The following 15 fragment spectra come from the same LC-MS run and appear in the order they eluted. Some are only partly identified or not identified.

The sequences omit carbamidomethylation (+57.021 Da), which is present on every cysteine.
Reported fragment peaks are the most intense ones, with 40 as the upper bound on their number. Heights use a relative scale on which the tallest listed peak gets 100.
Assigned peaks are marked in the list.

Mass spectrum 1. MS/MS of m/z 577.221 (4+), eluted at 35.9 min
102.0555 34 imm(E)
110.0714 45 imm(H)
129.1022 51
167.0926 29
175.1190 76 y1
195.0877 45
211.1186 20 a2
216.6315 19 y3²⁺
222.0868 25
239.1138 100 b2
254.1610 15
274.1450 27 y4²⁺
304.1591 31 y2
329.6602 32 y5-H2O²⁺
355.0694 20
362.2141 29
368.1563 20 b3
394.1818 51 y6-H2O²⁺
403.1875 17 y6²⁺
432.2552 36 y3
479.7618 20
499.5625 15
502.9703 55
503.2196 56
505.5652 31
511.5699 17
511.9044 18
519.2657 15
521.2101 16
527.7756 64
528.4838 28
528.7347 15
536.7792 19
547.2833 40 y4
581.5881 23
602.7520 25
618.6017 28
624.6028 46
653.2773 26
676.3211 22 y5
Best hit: THELRQGDDS(ph)S(ph)DEEDKER (high)
Molecular formula: C83H134N28O45P2; Bonds covered: 8 of 17

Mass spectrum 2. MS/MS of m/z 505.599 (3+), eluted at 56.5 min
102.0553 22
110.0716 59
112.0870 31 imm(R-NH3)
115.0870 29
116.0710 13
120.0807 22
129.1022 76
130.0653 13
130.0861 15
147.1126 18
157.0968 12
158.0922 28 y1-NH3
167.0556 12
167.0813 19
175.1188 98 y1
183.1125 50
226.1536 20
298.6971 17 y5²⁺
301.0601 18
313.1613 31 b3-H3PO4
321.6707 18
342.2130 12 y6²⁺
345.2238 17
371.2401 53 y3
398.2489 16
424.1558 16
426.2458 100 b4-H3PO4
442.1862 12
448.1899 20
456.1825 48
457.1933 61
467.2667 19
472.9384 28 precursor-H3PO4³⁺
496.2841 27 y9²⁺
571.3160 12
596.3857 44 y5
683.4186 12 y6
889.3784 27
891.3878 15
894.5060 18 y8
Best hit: RSS(ph)LPPNSPKPVR (moderate); RS(ph)SLPPNSPKPVR (very low)
Same sequence; the site is what is uncertain.

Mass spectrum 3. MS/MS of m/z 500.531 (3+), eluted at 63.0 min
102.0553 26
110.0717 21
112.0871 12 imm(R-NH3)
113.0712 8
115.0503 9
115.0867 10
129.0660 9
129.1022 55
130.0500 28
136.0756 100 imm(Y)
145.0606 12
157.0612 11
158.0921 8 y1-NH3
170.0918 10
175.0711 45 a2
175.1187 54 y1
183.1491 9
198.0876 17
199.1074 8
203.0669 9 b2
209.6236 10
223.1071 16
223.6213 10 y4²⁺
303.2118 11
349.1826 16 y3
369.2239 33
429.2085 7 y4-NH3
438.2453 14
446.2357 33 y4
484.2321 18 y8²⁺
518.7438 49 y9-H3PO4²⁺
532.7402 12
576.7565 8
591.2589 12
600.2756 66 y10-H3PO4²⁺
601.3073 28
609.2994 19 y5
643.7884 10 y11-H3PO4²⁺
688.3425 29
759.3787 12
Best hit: DSYS(ph)SRDYPSSR (high)
Molecular formula: C58H87N18O27P; Bonds covered: 6 of 11

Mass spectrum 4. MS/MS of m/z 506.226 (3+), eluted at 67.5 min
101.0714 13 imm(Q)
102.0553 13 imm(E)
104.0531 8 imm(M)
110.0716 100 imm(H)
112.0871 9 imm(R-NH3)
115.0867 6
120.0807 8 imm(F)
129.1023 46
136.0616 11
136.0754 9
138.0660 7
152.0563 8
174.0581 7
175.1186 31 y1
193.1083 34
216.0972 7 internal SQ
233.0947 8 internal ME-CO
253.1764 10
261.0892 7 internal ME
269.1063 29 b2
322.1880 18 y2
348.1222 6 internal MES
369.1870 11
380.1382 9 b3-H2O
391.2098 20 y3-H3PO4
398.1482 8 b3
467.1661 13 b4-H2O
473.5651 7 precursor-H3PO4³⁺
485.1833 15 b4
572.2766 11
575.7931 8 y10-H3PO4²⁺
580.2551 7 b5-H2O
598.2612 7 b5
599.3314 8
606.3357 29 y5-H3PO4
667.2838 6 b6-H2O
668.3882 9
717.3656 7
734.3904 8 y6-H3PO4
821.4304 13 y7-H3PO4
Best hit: HMESLSQSKS(ph)FR (high); HMESLSQS(ph)KSFR (very low)
Same sequence; the site is what is uncertain.
Molecular formula: C60H98N19O23PS; Bonds covered: 6 of 11

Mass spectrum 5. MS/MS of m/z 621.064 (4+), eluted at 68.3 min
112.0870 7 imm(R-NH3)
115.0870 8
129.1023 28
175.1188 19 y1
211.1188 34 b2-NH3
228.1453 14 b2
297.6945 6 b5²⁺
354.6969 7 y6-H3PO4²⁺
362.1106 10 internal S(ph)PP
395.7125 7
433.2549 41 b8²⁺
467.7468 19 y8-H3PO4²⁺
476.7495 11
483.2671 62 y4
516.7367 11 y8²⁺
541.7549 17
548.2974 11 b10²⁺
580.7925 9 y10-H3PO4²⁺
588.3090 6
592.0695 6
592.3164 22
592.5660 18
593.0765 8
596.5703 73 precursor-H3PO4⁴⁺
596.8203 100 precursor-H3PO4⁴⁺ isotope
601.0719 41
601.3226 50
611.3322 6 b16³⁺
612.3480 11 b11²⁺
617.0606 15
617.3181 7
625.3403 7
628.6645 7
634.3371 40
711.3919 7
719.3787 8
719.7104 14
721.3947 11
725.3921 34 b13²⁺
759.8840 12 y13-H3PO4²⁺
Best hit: ARPLRVGDTEKPEPERS(ph)PPNR (very high)
Molecular formula: C101H170N35O36P; Bonds covered: 9 of 20

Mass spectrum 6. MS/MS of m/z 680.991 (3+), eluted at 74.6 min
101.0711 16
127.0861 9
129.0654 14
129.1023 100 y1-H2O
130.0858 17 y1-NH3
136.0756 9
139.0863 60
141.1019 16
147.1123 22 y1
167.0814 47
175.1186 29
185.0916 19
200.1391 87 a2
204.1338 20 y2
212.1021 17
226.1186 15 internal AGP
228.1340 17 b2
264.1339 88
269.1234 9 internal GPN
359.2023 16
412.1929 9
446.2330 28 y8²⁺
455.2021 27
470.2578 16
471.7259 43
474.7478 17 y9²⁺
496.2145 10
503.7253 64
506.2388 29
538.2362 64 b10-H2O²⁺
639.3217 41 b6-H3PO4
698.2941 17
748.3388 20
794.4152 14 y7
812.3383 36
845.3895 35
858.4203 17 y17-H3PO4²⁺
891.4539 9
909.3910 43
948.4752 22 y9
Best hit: NIGRDT(ph)PTSAGPNSFNKGK (moderate); NIGRDTPTS(ph)AGPNSFNKGK (very low); NIGRDTPT(ph)SAGPNSFNKGK (very low)
Same sequence; the site is what is uncertain.

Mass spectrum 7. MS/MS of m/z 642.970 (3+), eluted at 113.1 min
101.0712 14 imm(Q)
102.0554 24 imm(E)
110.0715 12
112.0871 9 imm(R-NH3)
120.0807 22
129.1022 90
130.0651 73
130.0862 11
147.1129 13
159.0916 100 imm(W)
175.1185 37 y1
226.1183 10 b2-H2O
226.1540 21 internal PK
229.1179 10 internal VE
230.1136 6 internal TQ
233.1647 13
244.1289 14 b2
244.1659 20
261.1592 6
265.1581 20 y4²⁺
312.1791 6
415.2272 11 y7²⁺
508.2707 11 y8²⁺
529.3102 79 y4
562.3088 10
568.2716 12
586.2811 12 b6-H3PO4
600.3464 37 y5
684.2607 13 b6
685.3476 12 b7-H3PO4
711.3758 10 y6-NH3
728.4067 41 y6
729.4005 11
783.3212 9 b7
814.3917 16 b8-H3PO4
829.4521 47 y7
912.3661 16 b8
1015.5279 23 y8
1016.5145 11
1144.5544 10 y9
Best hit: KDS(ph)SSVVEWTQAPKER (low); KDSS(ph)SVVEWTQAPKER (very low); KDSSS(ph)VVEWTQAPKER (very low)
Same sequence; the site is what is uncertain.

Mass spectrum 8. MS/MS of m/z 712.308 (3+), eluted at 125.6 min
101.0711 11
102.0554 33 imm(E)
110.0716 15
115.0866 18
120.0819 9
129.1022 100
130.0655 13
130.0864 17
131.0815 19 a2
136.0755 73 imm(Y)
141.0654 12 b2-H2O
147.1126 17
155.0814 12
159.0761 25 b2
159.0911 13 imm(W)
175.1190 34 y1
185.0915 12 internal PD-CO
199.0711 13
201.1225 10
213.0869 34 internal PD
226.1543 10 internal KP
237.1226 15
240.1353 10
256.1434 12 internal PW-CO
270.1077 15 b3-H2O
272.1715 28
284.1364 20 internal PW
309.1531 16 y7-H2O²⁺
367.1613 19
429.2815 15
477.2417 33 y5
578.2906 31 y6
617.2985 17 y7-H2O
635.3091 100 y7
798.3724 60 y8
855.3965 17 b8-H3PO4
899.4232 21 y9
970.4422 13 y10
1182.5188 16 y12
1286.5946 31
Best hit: ASESS(ph)KPWPDATYGTGSASR (low); ASES(ph)SKPWPDATYGTGSASR (very low); AS(ph)ESSKPWPDATYGTGSASR (very low)
Same sequence; the site is what is uncertain.

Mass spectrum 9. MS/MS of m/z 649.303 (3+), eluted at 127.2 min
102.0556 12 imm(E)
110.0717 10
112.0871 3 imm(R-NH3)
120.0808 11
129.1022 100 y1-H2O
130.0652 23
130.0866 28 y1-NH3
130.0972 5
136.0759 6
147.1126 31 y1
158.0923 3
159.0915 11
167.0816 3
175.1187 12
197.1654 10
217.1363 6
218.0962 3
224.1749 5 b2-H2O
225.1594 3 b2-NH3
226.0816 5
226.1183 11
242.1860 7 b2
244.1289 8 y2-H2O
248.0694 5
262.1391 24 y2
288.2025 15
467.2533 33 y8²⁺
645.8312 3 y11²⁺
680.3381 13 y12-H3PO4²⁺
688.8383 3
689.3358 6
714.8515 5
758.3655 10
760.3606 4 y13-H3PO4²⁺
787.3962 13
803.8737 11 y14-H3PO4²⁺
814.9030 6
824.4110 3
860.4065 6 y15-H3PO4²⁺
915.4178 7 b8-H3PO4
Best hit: KLSCS(ph)LEDLRSESVDK (high); KLS(ph)CSLEDLRSESVDK (very low)
Same sequence; the site is what is uncertain.
Molecular formula: C76H133N22O33PS; Bonds covered: 5 of 15

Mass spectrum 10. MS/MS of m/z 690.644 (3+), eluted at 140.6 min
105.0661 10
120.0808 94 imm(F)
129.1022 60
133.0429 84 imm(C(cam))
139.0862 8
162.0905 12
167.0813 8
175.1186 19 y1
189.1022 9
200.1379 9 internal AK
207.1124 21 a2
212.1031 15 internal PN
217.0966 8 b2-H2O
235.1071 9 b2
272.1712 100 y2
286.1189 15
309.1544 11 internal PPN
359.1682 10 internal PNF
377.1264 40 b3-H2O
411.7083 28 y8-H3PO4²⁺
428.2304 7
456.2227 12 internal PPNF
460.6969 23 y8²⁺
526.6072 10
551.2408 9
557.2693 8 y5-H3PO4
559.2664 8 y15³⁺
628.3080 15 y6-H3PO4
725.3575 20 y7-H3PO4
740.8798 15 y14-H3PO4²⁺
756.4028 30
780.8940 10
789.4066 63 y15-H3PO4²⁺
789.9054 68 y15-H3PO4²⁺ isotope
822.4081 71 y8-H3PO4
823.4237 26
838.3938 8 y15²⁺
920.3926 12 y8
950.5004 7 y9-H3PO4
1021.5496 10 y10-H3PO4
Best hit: FSCPPNFTAKPPASES(ph)PR (high); FSCPPNFTAKPPAS(ph)ESPR (very low)
Same sequence; the site is what is uncertain.
Molecular formula: C88H133N24O30PS; Bonds covered: 5 of 17

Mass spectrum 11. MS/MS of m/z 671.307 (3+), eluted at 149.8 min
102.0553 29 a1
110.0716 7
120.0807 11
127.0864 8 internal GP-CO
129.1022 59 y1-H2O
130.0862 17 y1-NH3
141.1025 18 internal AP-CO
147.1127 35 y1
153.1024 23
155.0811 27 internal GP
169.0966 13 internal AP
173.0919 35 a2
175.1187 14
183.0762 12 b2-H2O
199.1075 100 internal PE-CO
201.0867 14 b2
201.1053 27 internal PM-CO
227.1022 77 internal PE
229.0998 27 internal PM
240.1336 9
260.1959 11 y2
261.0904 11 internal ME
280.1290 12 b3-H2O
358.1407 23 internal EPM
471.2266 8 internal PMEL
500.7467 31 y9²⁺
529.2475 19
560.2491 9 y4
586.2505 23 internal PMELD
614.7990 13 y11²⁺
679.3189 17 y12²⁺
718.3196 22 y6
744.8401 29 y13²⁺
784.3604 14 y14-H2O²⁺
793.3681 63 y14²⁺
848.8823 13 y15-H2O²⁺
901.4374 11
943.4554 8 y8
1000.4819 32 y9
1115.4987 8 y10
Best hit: EAPEPMELDGPKGTGY(ph)IK (very high)
Molecular formula: C85H135N20O32PS; Bonds covered: 12 of 17

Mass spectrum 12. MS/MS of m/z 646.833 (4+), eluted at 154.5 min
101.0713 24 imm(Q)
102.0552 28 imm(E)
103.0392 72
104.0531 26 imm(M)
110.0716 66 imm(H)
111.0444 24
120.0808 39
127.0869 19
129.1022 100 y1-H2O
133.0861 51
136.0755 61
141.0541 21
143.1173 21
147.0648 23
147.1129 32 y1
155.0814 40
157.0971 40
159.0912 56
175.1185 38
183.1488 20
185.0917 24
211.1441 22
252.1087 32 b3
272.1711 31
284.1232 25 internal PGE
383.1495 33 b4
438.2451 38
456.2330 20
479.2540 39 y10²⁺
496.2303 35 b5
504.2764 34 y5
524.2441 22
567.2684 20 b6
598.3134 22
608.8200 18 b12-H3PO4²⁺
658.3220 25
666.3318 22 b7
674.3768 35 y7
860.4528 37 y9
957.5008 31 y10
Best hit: GGHMIAVS(ph)PQKQVITPGEGIAQSAK (high)
Molecular formula: C108H183N32O37PS; Bonds covered: 10 of 24

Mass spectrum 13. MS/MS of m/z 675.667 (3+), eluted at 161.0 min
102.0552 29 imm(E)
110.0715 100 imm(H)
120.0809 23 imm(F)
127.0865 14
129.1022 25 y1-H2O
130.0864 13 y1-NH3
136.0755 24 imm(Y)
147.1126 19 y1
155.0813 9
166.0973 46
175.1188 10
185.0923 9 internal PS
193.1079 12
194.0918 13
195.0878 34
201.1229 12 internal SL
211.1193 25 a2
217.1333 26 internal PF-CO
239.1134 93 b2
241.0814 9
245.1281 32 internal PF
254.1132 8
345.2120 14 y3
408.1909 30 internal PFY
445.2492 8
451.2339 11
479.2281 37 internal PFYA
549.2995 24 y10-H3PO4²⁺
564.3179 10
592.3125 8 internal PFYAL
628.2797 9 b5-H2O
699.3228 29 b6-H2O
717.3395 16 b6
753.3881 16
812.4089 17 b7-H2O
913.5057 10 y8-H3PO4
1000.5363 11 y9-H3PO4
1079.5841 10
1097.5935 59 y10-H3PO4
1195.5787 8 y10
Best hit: HTPFYALPSSLERT(ph)PTK (low); HTPFYALPSS(ph)LERTPTK (very low)
Same sequence; the site is what is uncertain.

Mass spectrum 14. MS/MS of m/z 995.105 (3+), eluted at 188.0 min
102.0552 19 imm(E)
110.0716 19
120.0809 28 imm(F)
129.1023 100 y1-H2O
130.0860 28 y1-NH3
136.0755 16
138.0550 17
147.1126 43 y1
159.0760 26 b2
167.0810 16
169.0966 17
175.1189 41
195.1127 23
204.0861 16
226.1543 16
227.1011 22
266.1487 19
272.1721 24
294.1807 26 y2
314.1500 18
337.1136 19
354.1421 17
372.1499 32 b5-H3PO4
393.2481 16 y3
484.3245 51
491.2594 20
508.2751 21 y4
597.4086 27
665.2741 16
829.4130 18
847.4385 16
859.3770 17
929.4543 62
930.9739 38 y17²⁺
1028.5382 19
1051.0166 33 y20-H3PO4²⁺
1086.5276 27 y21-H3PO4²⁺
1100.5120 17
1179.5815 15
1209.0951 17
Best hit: TGSGS(ph)PFAGNS(ph)PAREGEQDAASLKDVFK (moderate); TGS(ph)GSPFAGNS(ph)PAREGEQDAASLKDVFK (very low)
Same sequence; the site is what is uncertain.

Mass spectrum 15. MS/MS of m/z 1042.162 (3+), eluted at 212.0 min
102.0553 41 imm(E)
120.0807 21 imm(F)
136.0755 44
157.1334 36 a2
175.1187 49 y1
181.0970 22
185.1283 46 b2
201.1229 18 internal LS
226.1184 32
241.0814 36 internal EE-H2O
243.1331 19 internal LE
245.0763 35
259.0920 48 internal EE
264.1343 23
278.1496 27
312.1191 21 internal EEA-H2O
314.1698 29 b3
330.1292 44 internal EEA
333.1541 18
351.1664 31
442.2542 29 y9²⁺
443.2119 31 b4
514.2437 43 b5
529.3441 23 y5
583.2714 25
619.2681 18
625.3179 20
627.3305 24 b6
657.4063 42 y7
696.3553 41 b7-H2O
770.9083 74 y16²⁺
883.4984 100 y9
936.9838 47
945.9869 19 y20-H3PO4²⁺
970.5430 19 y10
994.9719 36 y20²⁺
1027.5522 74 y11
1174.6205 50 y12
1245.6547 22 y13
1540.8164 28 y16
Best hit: ALEEALSIQT(ph)PPSS(ph)PPTAFGSPEGAGALLR (low); ALEEALS(ph)IQTPPSS(ph)PPTAFGSPEGAGALLR (very low); ALEEALSIQT(ph)PPS(ph)SPPTAFGSPEGAGALLR (very low); ALEEALS(ph)IQTPPS(ph)SPPTAFGSPEGAGALLR (very low)
Same sequence; the site is what is uncertain.

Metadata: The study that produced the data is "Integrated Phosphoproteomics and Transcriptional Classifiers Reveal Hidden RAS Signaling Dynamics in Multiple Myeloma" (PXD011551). Origin (species): Homo sapiens. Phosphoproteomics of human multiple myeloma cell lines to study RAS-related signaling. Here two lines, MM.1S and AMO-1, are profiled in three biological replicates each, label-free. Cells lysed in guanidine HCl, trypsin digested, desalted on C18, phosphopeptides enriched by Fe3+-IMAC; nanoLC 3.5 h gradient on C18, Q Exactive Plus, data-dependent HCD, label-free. Sample details: health: multiple myeloma; strain: AMO-1; extract: phosphopeptide enrichment (Fe3+-IMAC). The sample was digested using trypsin. For these measurements the instrument was Q Exactive Plus and fragmentation was done by HCD.